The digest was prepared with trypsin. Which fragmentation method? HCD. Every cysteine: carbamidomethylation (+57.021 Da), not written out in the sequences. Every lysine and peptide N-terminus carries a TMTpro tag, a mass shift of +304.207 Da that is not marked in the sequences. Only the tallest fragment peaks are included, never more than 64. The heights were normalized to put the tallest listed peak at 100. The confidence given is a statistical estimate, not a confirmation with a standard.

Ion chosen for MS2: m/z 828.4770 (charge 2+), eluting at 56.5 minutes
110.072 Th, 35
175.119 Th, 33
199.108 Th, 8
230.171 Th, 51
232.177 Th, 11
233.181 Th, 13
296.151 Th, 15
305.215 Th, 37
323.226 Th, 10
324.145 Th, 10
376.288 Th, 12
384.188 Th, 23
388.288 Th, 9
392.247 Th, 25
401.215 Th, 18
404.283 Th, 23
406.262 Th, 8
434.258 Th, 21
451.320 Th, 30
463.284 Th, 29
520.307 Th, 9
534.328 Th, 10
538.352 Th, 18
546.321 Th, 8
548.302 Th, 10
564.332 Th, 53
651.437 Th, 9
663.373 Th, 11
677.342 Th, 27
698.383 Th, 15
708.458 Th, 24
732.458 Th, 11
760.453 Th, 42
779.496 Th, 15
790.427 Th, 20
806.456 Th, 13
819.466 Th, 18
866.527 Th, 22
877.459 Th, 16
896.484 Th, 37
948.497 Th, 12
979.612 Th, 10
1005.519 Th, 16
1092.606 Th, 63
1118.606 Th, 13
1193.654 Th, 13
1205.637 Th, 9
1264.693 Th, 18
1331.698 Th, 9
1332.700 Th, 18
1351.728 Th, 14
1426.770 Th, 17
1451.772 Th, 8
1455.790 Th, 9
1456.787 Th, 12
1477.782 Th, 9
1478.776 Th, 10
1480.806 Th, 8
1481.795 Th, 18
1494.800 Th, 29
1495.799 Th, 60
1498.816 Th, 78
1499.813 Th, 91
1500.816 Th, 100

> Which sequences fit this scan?
ENELSAGLSK, very strong, 99%

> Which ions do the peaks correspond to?
305.215	intact tag
451.320	y1
677.342	b3
708.458	y4
866.527	y6
434.258	b1
790.427	b4
819.466	p-H2O++
538.352	y2
877.459	b5
1005.519	b7
779.496	y5
1118.606	b8
948.497	b6
548.302	b2
979.612	y7
520.307	a2
651.437	y3
1205.637	b9
406.262	a1
546.321	y8-NH3++

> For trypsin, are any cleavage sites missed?
No site was missed.